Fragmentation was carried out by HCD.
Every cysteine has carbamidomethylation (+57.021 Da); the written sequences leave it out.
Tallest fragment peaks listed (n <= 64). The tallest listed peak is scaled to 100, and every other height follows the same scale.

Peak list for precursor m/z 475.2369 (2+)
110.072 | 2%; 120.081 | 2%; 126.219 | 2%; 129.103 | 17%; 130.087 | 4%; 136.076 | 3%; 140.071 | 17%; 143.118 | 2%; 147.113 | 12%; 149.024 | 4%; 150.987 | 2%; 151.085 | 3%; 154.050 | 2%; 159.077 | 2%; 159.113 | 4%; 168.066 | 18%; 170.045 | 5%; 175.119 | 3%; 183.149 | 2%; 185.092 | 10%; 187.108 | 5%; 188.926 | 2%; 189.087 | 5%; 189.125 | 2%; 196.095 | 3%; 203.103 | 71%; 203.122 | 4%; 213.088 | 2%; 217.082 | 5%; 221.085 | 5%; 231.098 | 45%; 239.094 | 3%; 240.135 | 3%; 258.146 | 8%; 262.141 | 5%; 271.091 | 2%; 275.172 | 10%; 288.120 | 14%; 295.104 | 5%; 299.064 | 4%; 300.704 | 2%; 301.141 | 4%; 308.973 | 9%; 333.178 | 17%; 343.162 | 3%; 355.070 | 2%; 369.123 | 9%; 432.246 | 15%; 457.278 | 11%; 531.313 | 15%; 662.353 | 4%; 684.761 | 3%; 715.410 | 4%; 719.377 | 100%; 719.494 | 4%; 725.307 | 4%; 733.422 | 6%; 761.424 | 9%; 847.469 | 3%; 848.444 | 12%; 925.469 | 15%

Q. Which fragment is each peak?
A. 129.103 y1-H2O, 130.087 y1-NH3, 147.113 y1, 203.103 a2, 213.088 b2-H2O, 231.098 b2, 262.141 y2, 288.120 b3, 333.178 y3, 432.246 y4, 531.313 y5, 662.353 y6, 719.377 y7

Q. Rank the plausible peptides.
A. TEGMVVADK, secure, 99%

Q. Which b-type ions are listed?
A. b2 and b3.

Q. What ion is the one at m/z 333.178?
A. The ion observed at m/z 333.178 is y3. It represents the last 3 residues (ADK), charge 1+.

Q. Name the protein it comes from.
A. Proteasome subunit beta type-7 (PSMB7, Q99436), residues 64 to 72.

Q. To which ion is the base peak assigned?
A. Identity of m/z 719.377: y7 - the last 7 residues (GMVVADK), charge 1+.